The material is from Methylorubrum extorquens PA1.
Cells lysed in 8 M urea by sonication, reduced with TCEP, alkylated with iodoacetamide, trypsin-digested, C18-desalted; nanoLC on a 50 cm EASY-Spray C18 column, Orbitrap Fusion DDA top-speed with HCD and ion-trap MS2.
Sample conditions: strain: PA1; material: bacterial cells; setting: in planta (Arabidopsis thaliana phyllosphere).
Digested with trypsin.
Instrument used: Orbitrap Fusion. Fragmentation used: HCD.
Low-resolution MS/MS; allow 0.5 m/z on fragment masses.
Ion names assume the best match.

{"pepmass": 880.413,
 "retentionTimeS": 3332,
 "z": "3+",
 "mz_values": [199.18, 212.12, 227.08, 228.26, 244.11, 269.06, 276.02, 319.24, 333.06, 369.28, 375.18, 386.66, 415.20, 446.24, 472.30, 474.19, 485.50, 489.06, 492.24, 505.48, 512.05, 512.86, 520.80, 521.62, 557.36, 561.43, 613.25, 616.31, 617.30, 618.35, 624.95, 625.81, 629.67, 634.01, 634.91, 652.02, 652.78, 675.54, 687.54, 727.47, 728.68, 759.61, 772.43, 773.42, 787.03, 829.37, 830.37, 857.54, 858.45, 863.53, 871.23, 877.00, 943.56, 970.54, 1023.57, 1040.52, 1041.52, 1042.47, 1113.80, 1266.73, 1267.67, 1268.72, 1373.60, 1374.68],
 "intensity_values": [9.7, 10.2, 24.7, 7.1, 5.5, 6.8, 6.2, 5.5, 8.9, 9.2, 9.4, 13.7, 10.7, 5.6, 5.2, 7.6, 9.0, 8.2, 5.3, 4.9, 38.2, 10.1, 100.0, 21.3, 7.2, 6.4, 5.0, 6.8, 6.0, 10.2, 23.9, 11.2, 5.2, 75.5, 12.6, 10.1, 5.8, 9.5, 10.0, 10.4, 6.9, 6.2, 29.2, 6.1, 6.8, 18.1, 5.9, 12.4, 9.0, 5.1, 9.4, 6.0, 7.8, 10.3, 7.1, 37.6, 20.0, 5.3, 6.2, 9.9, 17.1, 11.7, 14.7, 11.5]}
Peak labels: y3 +GSR (319.24), y6 +GGQ (561.43), y7 +G (618.35), y8 +G (675.54), y9 +P (772.43), y9++ (386.66), y10 +G (829.37), y10++ (415.20), y11 +N (943.56), y11++ (472.30), y12 +P (1040.52), y12++ (520.80), y14 +PE (1266.73), y14++ (634.01), b3 +VLR (369.28), b7 (857.54), b8 +I (970.54), b11++ +C[+57.0215]DG (652.02), b12 +A (1373.60), b12++ (687.54), y12-NH3 (1023.57), y14-H2O++ (624.95), y9 isotope (773.42), y10 isotope (830.37), y12 isotope (1041.52), b12 isotope (1374.68)
ID: VLRPDFEIC[+57.0215]DGAPEPNGPGGGGQGSR
Probability: 99%
Alternatives: none
Theoretical neutral mass: 2638.2194 Da; Explained intensity: 57%; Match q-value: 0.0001; Neutral mass: 2638.217 Da